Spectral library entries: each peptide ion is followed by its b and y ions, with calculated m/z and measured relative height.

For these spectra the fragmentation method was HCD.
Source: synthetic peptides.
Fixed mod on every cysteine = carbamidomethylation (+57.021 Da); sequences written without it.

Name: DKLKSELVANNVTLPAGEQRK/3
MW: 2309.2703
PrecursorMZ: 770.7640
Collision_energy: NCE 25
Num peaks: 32
147.11 6 y1
244.13 7 b2
357.21 6 b3
393.22 31 y7^2
431.27 4 y3
449.76 6 y8^2
485.31 4 b4
500.28 8 y9^2
549.81 9 b10^2
549.82 9 y10^2
572.34 3 b5
606.83 32 b11^2
606.84 32 y11^2
617.34 3 y5
656.37 19 b12^2
688.37 3 y6
699.38 5 y13^2
701.38 3 b6
706.89 21 b13^2
748.91 5 y14^2
763.43 14 b14^2
785.43 100 y7
814.47 6 b7
869.98 4 y16^2
898.51 16 y8
913.49 21 y17^2
977.54 13 y18^2
984.57 5 b9
999.56 41 y9
1034.08 10 y19^2
1098.62 6 b10
1098.63 6 y10

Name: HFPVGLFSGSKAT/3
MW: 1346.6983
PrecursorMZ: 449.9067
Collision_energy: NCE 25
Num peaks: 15
120.07 4 y1
269.64 1 b5^2
275.65 11 y6^2
285.13 34 b2
319.20 6 y3
326.18 7 b6^2
349.18 18 y7^2
406.23 8 y4
463.25 39 y5
481.26 5 b4
538.28 67 b5
550.28 77 y6
651.36 100 b6
697.35 22 y7
798.43 11 b7

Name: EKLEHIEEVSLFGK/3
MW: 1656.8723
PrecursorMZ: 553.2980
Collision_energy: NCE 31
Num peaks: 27
147.11 39 y1
204.13 76 y2
258.14 3 b2
319.17 9 b5^2
325.70 2 y6^2
351.20 71 y3
371.23 6 b3
375.71 4 b6^2
440.23 6 b7^2
464.29 22 y4
500.27 3 b4
504.75 11 b8^2
511.28 3 y9^2
551.32 100 y5
554.29 31 b9^2
579.81 57 y10^2
597.80 7 b10^2
637.33 43 b5
644.33 24 y11^2
650.39 45 y6
700.87 85 y12^2
750.41 4 b6
764.92 11 y13^2
779.43 61 y7
908.47 93 y8
1008.50 7 b8
1021.56 22 y9